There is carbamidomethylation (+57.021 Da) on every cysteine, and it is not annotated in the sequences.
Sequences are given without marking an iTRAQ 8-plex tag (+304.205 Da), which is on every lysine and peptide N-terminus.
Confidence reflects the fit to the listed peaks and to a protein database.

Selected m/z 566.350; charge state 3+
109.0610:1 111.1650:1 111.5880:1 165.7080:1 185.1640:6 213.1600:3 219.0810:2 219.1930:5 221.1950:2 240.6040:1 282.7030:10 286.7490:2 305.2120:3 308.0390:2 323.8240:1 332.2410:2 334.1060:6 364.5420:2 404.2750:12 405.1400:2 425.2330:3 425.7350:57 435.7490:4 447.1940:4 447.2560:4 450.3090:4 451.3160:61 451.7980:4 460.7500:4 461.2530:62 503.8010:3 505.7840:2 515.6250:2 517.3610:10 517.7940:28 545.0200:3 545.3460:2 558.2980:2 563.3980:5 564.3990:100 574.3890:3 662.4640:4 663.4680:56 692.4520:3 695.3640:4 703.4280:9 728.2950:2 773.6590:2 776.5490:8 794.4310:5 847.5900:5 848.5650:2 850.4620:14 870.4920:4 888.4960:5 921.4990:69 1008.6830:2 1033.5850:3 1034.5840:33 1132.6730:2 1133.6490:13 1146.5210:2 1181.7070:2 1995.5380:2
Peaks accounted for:
185.1640: LV-CO internal
213.1600: LV internal
219.0810: M(ox)A internal
282.7030: y2++
305.2120: intact tag
332.2410: y3++
334.1060: GEM(ox) internal
404.2750: b1
405.1400: GEM(ox)A internal
451.3160: y1
517.3610: b2
545.0200: precursor-CH4SO+++
564.3990: y2
574.3890: b3
663.4680: y3
703.4280: b4
776.5490: y4
847.5900: y5
850.4620: b5
921.4990: b6
1034.5840: b7
1133.6490: b8
Best hit: VLGEM(ox)ALVIK
ID confidence: very high, 99%
Calculated monoisotopic mass: 1696.0418 Da
Matched intensity: 63%
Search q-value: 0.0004
Protein match: FAD-binding FR-type domain-containing protein (PTTT1_LOCUS34987, A0A8J9SAR5)
Location: 64-73
Order not shown by the fragments: none

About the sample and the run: Derived from Phaeodactylum tricornutum. Sample details: material: cells. Cleavage enzyme: trypsin. MS instrument: LTQ Orbitrap Velos.